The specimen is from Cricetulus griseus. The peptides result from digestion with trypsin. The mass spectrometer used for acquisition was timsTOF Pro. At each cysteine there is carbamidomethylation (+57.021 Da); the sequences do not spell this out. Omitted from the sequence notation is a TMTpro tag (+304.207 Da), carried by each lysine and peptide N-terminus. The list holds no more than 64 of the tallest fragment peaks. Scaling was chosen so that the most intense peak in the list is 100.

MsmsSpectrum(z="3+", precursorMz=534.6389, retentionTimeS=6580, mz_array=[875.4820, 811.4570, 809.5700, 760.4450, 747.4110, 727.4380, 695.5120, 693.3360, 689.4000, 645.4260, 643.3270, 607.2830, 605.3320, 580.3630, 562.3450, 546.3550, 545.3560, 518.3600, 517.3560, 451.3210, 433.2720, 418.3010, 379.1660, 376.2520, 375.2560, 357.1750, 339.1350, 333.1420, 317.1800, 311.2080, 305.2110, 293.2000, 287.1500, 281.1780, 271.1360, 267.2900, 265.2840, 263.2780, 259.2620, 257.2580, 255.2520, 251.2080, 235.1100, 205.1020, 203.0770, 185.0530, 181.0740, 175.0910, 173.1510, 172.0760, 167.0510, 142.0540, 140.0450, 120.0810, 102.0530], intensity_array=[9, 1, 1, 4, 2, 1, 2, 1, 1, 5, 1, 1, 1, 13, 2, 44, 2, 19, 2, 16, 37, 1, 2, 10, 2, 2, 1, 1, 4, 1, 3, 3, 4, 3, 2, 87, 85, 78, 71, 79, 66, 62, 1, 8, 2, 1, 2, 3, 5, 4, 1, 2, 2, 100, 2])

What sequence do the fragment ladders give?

The precursor appears at m/z 534.6389 with charge 3+; its neutral mass is 1600.895 Da.

y series read C-terminus first; origin at water plus a proton (19.018):
y1 451.3210: +432.3032 = K(+304.21)
y2 580.3630: +129.0420 = E
y3 727.4380: +147.0750 = F
MH+ minus the last y ion: 874.46 = a stretch of undetermined residues

b series, N-terminal residue first, counted from a proton (1.007):
b1 376.2520: +375.2447 = A with the terminal +304.21
b2 433.2720: +57.0200 = G
b3 546.3550: +113.0830 = L/I
b4 645.4260: +99.0710 = V
b5 760.4450: +115.0190 = D
b6 875.4820: +115.0370 = D
The gap from the last b ion to the whole peptide (MH+, less water) is 708.41, which corresponds to a stretch of undetermined residues

The peptide matched here is AGLVDDFEK; its mass is calculated as 1600.896 Da. The steps do not tell L from I, so the letters chosen there are not shown by the ladders.

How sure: very strong, 99%
Peaks accounted for: [(451.3210, "y1"), (580.3630, "y2"), (727.4380, "y3"), (376.2520, "b1"), (433.2720, "b2"), (546.3550, "b3"), (645.4260, "b4"), (760.4450, "b5"), (875.4820, "b6"), (562.3450, "y2-H2O"), (518.3600, "a3"), (120.0810, "imm F")]